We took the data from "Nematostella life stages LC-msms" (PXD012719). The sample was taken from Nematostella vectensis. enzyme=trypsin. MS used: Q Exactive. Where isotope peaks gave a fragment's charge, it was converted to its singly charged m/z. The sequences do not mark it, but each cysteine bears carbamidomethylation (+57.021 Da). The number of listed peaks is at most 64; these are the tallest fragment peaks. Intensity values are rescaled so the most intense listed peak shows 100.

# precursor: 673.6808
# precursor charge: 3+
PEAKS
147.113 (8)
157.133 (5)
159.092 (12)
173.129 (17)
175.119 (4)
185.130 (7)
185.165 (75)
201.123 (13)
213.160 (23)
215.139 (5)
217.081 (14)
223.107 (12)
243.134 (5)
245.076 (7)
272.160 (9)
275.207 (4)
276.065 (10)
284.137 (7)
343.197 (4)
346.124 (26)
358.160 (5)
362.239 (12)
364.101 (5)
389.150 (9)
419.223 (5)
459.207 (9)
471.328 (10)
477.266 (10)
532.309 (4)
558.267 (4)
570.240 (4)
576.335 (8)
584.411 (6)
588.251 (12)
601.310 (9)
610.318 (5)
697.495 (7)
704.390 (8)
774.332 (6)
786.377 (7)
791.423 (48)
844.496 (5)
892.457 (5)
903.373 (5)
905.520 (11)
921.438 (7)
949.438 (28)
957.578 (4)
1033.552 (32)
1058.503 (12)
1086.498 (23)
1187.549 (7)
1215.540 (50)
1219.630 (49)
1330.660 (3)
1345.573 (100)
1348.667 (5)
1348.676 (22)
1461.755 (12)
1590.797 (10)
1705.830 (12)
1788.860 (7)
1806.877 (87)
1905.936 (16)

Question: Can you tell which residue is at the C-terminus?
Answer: Lysine (K)

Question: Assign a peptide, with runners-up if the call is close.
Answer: IVTDELEWEISQVDSKK
How sure: firm
Runners-up: nothing close

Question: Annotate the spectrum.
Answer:
* 1806.88 = y15
* 185.17 = a2
* 1219.63 = y10
* 791.42 = y7
* 1033.55 = y9
* 346.12 = int. TDE
* 213.16 = b2
* 1348.68 = y11
* 173.13 = int. VT-CO
* 1905.94 = y16
* 217.08 = int. TD
* 201.12 = int. VT
* 362.24 = y3
* 159.09 = imm W
* 1461.76 = y12
* 1705.83 = y14
* 477.27 = y4
* 1590.80 = y13
* 459.21 = int. TDEL
* 601.31 = y10-H2O++
* 147.11 = y1
* 704.39 = y6
* 576.34 = y5
* 1788.86 = y15-H2O
* 245.08 = int. DE
* 243.13 = int. EL
* 215.14 = int. EL-CO
* 610.32 = y10++
* 358.16 = int. DEL
* 275.21 = y2
* 1330.66 = y11-H2O

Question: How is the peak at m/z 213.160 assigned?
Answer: You are looking at b2 at m/z 213.160, which corresponds to the first 2 residues (IV), charge 1+.

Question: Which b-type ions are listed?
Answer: b2.